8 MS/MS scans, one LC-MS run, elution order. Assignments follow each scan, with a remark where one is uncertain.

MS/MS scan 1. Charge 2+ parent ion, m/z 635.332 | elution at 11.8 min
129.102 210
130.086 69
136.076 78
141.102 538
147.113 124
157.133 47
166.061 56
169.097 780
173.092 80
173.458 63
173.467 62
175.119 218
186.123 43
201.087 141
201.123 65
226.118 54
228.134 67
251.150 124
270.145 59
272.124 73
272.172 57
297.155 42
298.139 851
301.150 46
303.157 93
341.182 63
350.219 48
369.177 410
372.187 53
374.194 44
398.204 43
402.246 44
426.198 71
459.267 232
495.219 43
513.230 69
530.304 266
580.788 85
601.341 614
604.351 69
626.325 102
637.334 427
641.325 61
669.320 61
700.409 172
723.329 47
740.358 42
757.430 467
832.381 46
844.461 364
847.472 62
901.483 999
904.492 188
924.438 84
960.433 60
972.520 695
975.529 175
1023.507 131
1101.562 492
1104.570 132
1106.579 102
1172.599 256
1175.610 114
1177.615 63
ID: PAEAGSGVAAGGAVR (0.99)
Molecular formula: C52H88N18O19
Calculated monoisotopic mass: 1268.6473 Da
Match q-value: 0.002
Order taken from the database: G12-V14
Interpreted peaks:
129.102 210 unassigned
130.086 69 unassigned
136.076 78 unassigned
141.102 538 a2
147.113 124 unassigned
157.133 47 unassigned
166.061 56 unassigned
169.097 780 b2
173.092 80 internal-AE-CO
173.458 63 unassigned
173.467 62 unassigned
175.119 218 y1
186.123 43 unassigned
201.087 141 internal-AE
201.123 65 unassigned
226.118 54 unassigned
228.134 67 internal-GVA
251.150 124 unassigned
270.145 59 a3
272.124 73 internal-AEA
272.172 57 unassigned
297.155 42 unassigned
298.139 851 b3
301.150 46 internal-GSGV
303.157 93 unassigned
341.182 63 a4
350.219 48 unassigned
369.177 410 b4
372.187 53 unassigned
374.194 44 unassigned
398.204 43 a5
402.246 44 y4
426.198 71 b5
459.267 232 y5
495.219 43 b6-H2O
513.230 69 b6
530.304 266 y6
580.788 85 unassigned
601.341 614 y7
604.351 69 unassigned
626.325 102 precursor-H2O^2+
637.334 427 unassigned
641.325 61 a8
669.320 61 b8
700.409 172 y8
723.329 47 unassigned
740.358 42 b9
757.430 467 y9
832.381 46 unassigned
844.461 364 y10
847.472 62 unassigned
901.483 999 y11
904.492 188 unassigned
924.438 84 unassigned
960.433 60 unassigned
972.520 695 y12
975.529 175 unassigned
1023.507 131 unassigned
1101.562 492 y13
1104.570 132 unassigned
1106.579 102 unassigned
1172.599 256 y14
1175.610 114 unassigned
1177.615 63 unassigned

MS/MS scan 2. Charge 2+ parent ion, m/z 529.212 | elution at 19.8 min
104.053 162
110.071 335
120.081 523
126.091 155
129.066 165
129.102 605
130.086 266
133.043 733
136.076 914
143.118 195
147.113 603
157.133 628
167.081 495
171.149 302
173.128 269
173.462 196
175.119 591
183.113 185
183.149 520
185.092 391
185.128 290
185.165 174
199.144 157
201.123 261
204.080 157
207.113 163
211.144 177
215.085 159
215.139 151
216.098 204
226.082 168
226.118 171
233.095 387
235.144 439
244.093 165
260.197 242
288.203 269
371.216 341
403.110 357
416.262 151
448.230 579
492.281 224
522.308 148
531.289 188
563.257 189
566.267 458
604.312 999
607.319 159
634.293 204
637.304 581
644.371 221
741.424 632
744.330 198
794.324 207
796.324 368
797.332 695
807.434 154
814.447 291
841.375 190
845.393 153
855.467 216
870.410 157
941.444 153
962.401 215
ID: EMC[Carbamidomethyl]ADSWR picked at isotope +3 (0.90)
Molecular formula: C42H63N13O15S2
Calculated monoisotopic mass: 1053.4008 Da
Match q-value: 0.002
Order taken from the database: E1-M2, S6-W7
Interpreted peaks:
104.053 162 imm(M)
110.071 335 unassigned
120.081 523 unassigned
126.091 155 unassigned
129.066 165 unassigned
129.102 605 unassigned
130.086 266 unassigned
133.043 733 imm(C(cam))
136.076 914 unassigned
143.118 195 unassigned
147.113 603 unassigned
157.133 628 unassigned
167.081 495 unassigned
171.149 302 unassigned
173.128 269 unassigned
173.462 196 unassigned
175.119 591 y1
183.113 185 unassigned
183.149 520 unassigned
185.092 391 unassigned
185.128 290 unassigned
185.165 174 unassigned
199.144 157 unassigned
201.123 261 unassigned
204.080 157 unassigned
207.113 163 unassigned
211.144 177 unassigned
215.085 159 unassigned
215.139 151 unassigned
216.098 204 unassigned
226.082 168 unassigned
226.118 171 unassigned
233.095 387 a2
235.144 439 unassigned
244.093 165 unassigned
260.197 242 unassigned
288.203 269 unassigned
371.216 341 unassigned
403.110 357 b3-H2O
416.262 151 unassigned
448.230 579 y3
492.281 224 unassigned
522.308 148 unassigned
531.289 188 unassigned
563.257 189 y4
566.267 458 unassigned
604.312 999 unassigned
607.319 159 unassigned
634.293 204 y5
637.304 581 unassigned
644.371 221 unassigned
741.424 632 unassigned
744.330 198 unassigned
794.324 207 y6
796.324 368 unassigned
797.332 695 unassigned
807.434 154 unassigned
814.447 291 unassigned
841.375 190 unassigned
845.393 153 unassigned
855.467 216 unassigned
870.410 157 unassigned
941.444 153 unassigned
962.401 215 unassigned

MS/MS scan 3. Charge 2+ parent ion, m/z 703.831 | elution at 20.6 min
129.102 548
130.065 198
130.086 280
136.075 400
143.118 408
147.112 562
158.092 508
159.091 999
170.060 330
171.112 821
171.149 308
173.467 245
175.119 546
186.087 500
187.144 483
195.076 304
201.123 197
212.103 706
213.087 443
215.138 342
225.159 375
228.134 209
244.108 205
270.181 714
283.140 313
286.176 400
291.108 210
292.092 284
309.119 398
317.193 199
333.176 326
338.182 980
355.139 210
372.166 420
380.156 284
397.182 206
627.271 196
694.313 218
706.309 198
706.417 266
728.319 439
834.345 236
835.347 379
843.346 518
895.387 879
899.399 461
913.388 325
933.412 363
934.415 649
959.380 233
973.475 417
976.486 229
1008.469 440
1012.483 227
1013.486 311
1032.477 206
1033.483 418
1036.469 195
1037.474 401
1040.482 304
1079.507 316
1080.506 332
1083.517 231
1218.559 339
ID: NPNAISNEEFNR picked at isotope +2 (0.99)
Molecular formula: C58H89N19O22
Calculated monoisotopic mass: 1403.6430 Da
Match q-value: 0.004
Order taken from the database: N1-P2, S6-N7, E8-N11
Interpreted peaks:
129.102 548 unassigned
130.065 198 unassigned
130.086 280 unassigned
136.075 400 unassigned
143.118 408 unassigned
147.112 562 unassigned
158.092 508 y1-NH3
159.091 999 unassigned
170.060 330 unassigned
171.112 821 unassigned
171.149 308 unassigned
173.467 245 unassigned
175.119 546 y1
186.087 500 unassigned
187.144 483 unassigned
195.076 304 b2-NH3
201.123 197 unassigned
212.103 706 b2
213.087 443 unassigned
215.138 342 unassigned
225.159 375 unassigned
228.134 209 unassigned
244.108 205 unassigned
270.181 714 unassigned
283.140 313 unassigned
286.176 400 unassigned
291.108 210 unassigned
292.092 284 unassigned
309.119 398 b3-NH3
317.193 199 unassigned
333.176 326 unassigned
338.182 980 unassigned
355.139 210 unassigned
372.166 420 unassigned
380.156 284 b4-NH3
397.182 206 b4
627.271 196 unassigned
694.313 218 y5
706.309 198 unassigned
706.417 266 unassigned
728.319 439 unassigned
834.345 236 unassigned
835.347 379 unassigned
843.346 518 unassigned
895.387 879 y7
899.399 461 unassigned
913.388 325 unassigned
933.412 363 unassigned
934.415 649 unassigned
959.380 233 unassigned
973.475 417 unassigned
976.486 229 unassigned
1008.469 440 y8
1012.483 227 unassigned
1013.486 311 unassigned
1032.477 206 unassigned
1033.483 418 unassigned
1036.469 195 unassigned
1037.474 401 unassigned
1040.482 304 unassigned
1079.507 316 y9
1080.506 332 y9 M+1
1083.517 231 unassigned
1218.559 339 unassigned

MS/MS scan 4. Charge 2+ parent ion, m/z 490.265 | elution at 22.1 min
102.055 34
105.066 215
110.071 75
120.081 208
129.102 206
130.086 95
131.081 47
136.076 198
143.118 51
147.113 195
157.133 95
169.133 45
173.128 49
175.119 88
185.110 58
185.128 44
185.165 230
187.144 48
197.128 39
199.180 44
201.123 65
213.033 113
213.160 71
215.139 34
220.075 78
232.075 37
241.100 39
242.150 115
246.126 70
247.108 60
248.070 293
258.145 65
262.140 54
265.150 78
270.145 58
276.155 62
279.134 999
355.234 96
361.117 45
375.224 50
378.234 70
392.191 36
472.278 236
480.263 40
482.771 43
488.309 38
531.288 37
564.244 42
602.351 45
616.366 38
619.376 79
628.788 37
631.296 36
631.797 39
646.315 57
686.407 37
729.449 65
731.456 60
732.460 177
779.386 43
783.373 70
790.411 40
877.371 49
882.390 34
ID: SC[Carbamidomethyl]IQIVEK picked at isotope +3 (0.99)
Molecular formula: C41H73N11O14S
Calculated monoisotopic mass: 975.5059 Da
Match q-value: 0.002
Order taken from the database: S1-C2
Interpreted peaks:
102.055 34 imm(E)
105.066 215 unassigned
110.071 75 unassigned
120.081 208 unassigned
129.102 206 y1-H2O
130.086 95 y1-NH3
131.081 47 unassigned
136.076 198 unassigned
143.118 51 unassigned
147.113 195 y1
157.133 95 unassigned
169.133 45 unassigned
173.128 49 unassigned
175.119 88 unassigned
185.110 58 unassigned
185.128 44 unassigned
185.165 230 unassigned
187.144 48 unassigned
197.128 39 unassigned
199.180 44 unassigned
201.123 65 unassigned
213.033 113 unassigned
213.160 71 unassigned
215.139 34 unassigned
220.075 78 a2
232.075 37 unassigned
241.100 39 unassigned
242.150 115 unassigned
246.126 70 unassigned
247.108 60 unassigned
248.070 293 b2
258.145 65 y2-H2O
262.140 54 unassigned
265.150 78 unassigned
270.145 58 unassigned
276.155 62 y2
279.134 999 unassigned
355.234 96 unassigned
361.117 45 unassigned
375.224 50 y3
378.234 70 unassigned
392.191 36 unassigned
472.278 236 unassigned
480.263 40 unassigned
482.771 43 unassigned
488.309 38 y4
531.288 37 unassigned
564.244 42 unassigned
602.351 45 unassigned
616.366 38 y5
619.376 79 unassigned
628.788 37 unassigned
631.296 36 unassigned
631.797 39 unassigned
646.315 57 unassigned
686.407 37 unassigned
729.449 65 y6
731.456 60 unassigned
732.460 177 unassigned
779.386 43 unassigned
783.373 70 unassigned
790.411 40 unassigned
877.371 49 unassigned
882.390 34 unassigned

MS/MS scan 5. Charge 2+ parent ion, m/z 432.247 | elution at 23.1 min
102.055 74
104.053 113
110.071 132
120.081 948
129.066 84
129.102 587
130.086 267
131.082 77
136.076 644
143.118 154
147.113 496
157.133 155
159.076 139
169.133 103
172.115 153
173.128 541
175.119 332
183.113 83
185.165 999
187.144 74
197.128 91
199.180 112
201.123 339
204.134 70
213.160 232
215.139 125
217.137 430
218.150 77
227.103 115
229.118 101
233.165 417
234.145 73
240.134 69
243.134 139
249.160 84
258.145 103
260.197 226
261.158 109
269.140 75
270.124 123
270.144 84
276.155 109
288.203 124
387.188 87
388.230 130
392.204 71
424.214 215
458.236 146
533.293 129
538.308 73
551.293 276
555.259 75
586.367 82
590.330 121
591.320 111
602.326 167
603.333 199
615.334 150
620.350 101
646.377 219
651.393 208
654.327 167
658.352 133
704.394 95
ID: TREDVLK picked at isotope +3 (0.25); alternatively TGVDVIEK picked at isotope +3 (0.05); alternatively KEEVDLK picked at isotope +3 (0.05); alternatively KEEVDIK picked at isotope +3 (0.05)
Interpreted peaks for the first candidate:
102.055 74 imm(E)
104.053 113 unassigned
110.071 132 unassigned
120.081 948 unassigned
129.066 84 unassigned
129.102 587 y1-H2O
130.086 267 y1-NH3
131.082 77 unassigned
136.076 644 unassigned
143.118 154 unassigned
147.113 496 y1
157.133 155 unassigned
159.076 139 unassigned
169.133 103 unassigned
172.115 153 unassigned
173.128 541 unassigned
175.119 332 unassigned
183.113 83 unassigned
185.165 999 unassigned
187.144 74 unassigned
197.128 91 unassigned
199.180 112 unassigned
201.123 339 unassigned
204.134 70 unassigned
213.160 232 unassigned
215.139 125 unassigned
217.137 430 unassigned
218.150 77 unassigned
227.103 115 unassigned
229.118 101 unassigned
233.165 417 unassigned
234.145 73 unassigned
240.134 69 unassigned
243.134 139 unassigned
249.160 84 unassigned
258.145 103 unassigned
260.197 226 y2
261.158 109 unassigned
269.140 75 unassigned
270.124 123 unassigned
270.144 84 unassigned
276.155 109 unassigned
288.203 124 unassigned
387.188 87 unassigned
388.230 130 unassigned
392.204 71 unassigned
424.214 215 unassigned
458.236 146 unassigned
533.293 129 unassigned
538.308 73 unassigned
551.293 276 unassigned
555.259 75 unassigned
586.367 82 unassigned
590.330 121 unassigned
591.320 111 unassigned
602.326 167 unassigned
603.333 199 y5
615.334 150 unassigned
620.350 101 unassigned
646.377 219 unassigned
651.393 208 unassigned
654.327 167 unassigned
658.352 133 unassigned
704.394 95 unassigned

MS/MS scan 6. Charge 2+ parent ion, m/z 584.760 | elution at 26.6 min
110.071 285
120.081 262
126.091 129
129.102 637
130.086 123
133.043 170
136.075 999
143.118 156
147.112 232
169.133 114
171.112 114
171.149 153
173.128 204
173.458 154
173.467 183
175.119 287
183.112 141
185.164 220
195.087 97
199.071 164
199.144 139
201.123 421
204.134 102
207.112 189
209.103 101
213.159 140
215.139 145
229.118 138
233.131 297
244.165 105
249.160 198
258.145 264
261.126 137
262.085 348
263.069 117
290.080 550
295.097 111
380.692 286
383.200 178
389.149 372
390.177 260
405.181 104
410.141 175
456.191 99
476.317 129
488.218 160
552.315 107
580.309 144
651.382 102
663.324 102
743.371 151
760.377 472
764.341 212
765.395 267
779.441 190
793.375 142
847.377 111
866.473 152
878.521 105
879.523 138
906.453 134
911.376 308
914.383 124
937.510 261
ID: SGIM[Oxidation]C[Carbamidomethyl]TIHAY (0.30)
Interpreted peaks:
110.071 285 imm(H)
120.081 262 unassigned
126.091 129 unassigned
129.102 637 unassigned
130.086 123 unassigned
133.043 170 imm(C(cam))
136.075 999 imm(Y)
143.118 156 unassigned
147.112 232 unassigned
169.133 114 unassigned
171.112 114 unassigned
171.149 153 unassigned
173.128 204 unassigned
173.458 154 unassigned
173.467 183 unassigned
175.119 287 unassigned
183.112 141 unassigned
185.164 220 unassigned
195.087 97 unassigned
199.071 164 unassigned
199.144 139 unassigned
201.123 421 unassigned
204.134 102 unassigned
207.112 189 unassigned
209.103 101 unassigned
213.159 140 unassigned
215.139 145 unassigned
229.118 138 unassigned
233.131 297 unassigned
244.165 105 unassigned
249.160 198 unassigned
258.145 264 b3
261.126 137 unassigned
262.085 348 unassigned
263.069 117 unassigned
290.080 550 unassigned
295.097 111 unassigned
380.692 286 unassigned
383.200 178 unassigned
389.149 372 unassigned
390.177 260 y3
405.181 104 b4
410.141 175 unassigned
456.191 99 y7^2+
476.317 129 unassigned
488.218 160 unassigned
552.315 107 unassigned
580.309 144 unassigned
651.382 102 unassigned
663.324 102 unassigned
743.371 151 unassigned
760.377 472 unassigned
764.341 212 y6
765.395 267 unassigned
779.441 190 unassigned
793.375 142 unassigned
847.377 111 y7-CH4SO
866.473 152 unassigned
878.521 105 unassigned
879.523 138 unassigned
906.453 134 unassigned
911.376 308 y7
914.383 124 unassigned
937.510 261 unassigned

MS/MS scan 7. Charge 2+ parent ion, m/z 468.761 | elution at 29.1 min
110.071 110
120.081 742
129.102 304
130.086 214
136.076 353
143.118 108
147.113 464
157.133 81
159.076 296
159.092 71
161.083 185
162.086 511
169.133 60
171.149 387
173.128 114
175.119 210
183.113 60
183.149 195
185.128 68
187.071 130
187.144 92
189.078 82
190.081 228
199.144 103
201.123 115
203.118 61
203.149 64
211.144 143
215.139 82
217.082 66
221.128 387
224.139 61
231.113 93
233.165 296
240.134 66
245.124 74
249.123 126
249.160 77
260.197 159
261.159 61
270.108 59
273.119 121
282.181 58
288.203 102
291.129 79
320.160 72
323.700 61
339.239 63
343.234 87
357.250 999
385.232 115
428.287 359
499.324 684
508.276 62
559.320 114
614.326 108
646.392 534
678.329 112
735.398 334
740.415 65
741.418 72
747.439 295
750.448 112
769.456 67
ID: DATFAAPLK picked at isotope +3 (0.99)
Molecular formula: C43H68N10O13
Calculated monoisotopic mass: 932.4967 Da
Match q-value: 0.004
Order taken from the database: D1-A2
Interpreted peaks:
110.071 110 unassigned
120.081 742 imm(F)
129.102 304 y1-H2O
130.086 214 y1-NH3
136.076 353 unassigned
143.118 108 unassigned
147.113 464 y1
157.133 81 unassigned
159.076 296 a2
159.092 71 unassigned
161.083 185 unassigned
162.086 511 unassigned
169.133 60 unassigned
171.149 387 unassigned
173.128 114 unassigned
175.119 210 unassigned
183.113 60 unassigned
183.149 195 internal-PL-CO
185.128 68 unassigned
187.071 130 b2
187.144 92 unassigned
189.078 82 unassigned
190.081 228 unassigned
199.144 103 unassigned
201.123 115 unassigned
203.118 61 unassigned
203.149 64 unassigned
211.144 143 internal-PL
215.139 82 unassigned
217.082 66 unassigned
221.128 387 internal-TF-CO
224.139 61 unassigned
231.113 93 internal-TF-H2O
233.165 296 unassigned
240.134 66 internal-AAP
245.124 74 unassigned
249.123 126 internal-TF
249.160 77 unassigned
260.197 159 y2
261.159 61 unassigned
270.108 59 b3-H2O
273.119 121 unassigned
282.181 58 internal-APL
288.203 102 unassigned
291.129 79 unassigned
320.160 72 internal-ATF
323.700 61 y6^2+
339.239 63 y3-H2O
343.234 87 unassigned
357.250 999 y3
385.232 115 unassigned
428.287 359 y4
499.324 684 y5
508.276 62 unassigned
559.320 114 unassigned
614.326 108 unassigned
646.392 534 y6
678.329 112 unassigned
735.398 334 unassigned
740.415 65 unassigned
741.418 72 unassigned
747.439 295 y7
750.448 112 unassigned
769.456 67 unassigned

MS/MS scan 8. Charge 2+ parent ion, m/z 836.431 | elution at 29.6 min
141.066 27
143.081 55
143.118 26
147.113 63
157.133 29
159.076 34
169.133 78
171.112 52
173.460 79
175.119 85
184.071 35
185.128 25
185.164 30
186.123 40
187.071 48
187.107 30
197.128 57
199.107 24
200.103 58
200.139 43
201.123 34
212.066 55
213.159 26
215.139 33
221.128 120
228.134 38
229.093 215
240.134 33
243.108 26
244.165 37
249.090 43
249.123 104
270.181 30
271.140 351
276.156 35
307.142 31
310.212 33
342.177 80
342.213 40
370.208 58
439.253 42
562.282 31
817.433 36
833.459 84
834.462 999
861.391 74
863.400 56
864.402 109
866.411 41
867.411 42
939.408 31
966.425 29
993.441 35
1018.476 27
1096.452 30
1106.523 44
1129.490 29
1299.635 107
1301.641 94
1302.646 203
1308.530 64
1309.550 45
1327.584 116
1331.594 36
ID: AAQVPVLEPSDSQEAK picked at isotope +3 (0.50)
Interpreted peaks:
141.066 27 unassigned
143.081 55 b2
143.118 26 unassigned
147.113 63 y1
157.133 29 unassigned
159.076 34 unassigned
169.133 78 unassigned
171.112 52 unassigned
173.460 79 unassigned
175.119 85 unassigned
184.071 35 unassigned
185.128 25 unassigned
185.164 30 unassigned
186.123 40 unassigned
187.071 48 unassigned
187.107 30 unassigned
197.128 57 unassigned
199.107 24 unassigned
200.103 58 unassigned
200.139 43 y2-H2O
201.123 34 y2-NH3
212.066 55 unassigned
213.159 26 unassigned
215.139 33 unassigned
221.128 120 unassigned
228.134 38 unassigned
229.093 215 unassigned
240.134 33 unassigned
243.108 26 unassigned
244.165 37 unassigned
249.090 43 unassigned
249.123 104 unassigned
270.181 30 unassigned
271.140 351 b3
276.156 35 unassigned
307.142 31 unassigned
310.212 33 unassigned
342.177 80 unassigned
342.213 40 a4
370.208 58 b4
439.253 42 unassigned
562.282 31 y5
817.433 36 unassigned
833.459 84 unassigned
834.462 999 unassigned
861.391 74 y8
863.400 56 unassigned
864.402 109 unassigned
866.411 41 unassigned
867.411 42 unassigned
939.408 31 unassigned
966.425 29 unassigned
993.441 35 unassigned
1018.476 27 unassigned
1096.452 30 unassigned
1106.523 44 unassigned
1129.490 29 unassigned
1299.635 107 y12
1301.641 94 unassigned
1302.646 203 unassigned
1308.530 64 unassigned
1309.550 45 unassigned
1327.584 116 unassigned
1331.594 36 unassigned

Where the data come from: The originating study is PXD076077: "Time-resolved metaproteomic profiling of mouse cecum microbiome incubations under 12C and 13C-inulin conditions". Mouse cecal microbial communities were incubated anaerobically in diluted medium with inulin, either unlabeled or uniformly 13C-labeled, to trace substrate assimilation into proteins by proteomic stable isotope probing. Samples were taken over a 24-hour time course (0–24 h) with biological replicates and analysed by label-free metaproteomics. The protease used was trypsin. Precursors were fragmented using HCD; instrument: Orbitrap Fusion.